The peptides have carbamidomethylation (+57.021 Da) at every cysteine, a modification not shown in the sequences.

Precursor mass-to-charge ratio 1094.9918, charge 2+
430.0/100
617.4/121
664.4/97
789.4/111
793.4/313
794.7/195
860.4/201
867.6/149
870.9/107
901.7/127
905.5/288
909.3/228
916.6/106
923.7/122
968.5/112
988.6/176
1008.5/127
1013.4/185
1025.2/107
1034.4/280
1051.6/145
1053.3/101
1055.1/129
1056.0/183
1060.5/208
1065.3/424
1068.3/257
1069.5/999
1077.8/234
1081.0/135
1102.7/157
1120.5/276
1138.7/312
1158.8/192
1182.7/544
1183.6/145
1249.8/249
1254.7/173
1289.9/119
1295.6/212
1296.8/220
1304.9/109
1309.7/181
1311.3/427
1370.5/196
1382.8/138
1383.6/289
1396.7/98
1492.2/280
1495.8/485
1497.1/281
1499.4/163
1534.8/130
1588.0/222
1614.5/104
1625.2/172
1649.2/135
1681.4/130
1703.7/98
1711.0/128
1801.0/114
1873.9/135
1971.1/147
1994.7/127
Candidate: EEGYSQIAELFEETATN(deam)EK 0.90
PTMs: deamidation on N17 | Matched intensity: 32% | Bonds covered: 9 of 18 | Neutral mass: 2187.969 Da | Order not shown by the fragments: E1-G3, S5-Q6, F11-E12, T14-K19
Assignments:
  664.4 y6
  793.4 y7
  1069.5 y9
  1182.7 y10
  1311.3 y11
  1382.8 y12
  1495.8 y13
  1711.0 y15
  1873.9 y16
  1120.5 b10
  1396.7 b12
  789.4 b7-H2O
  860.4 b8-H2O
  1183.6 y10 iso1

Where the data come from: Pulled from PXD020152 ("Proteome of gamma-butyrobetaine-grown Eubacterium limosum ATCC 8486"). The sample derives from Eubacterium limosum. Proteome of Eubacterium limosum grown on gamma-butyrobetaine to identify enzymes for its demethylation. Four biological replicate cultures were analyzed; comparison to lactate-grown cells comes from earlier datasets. Recorded for this sample: strain: ATCC 8486; genome: CP019962.1; material: cells; treatment: gamma-butyrobetaine as growth substrate; dose: 50 mM; medium: defined anaerobic low salt medium. Proteins were proteolysed with trypsin. The experiment used Orbitrap Fusion as its mass spectrometer. Low-resolution MS/MS; allow 0.5 m/z on fragment masses.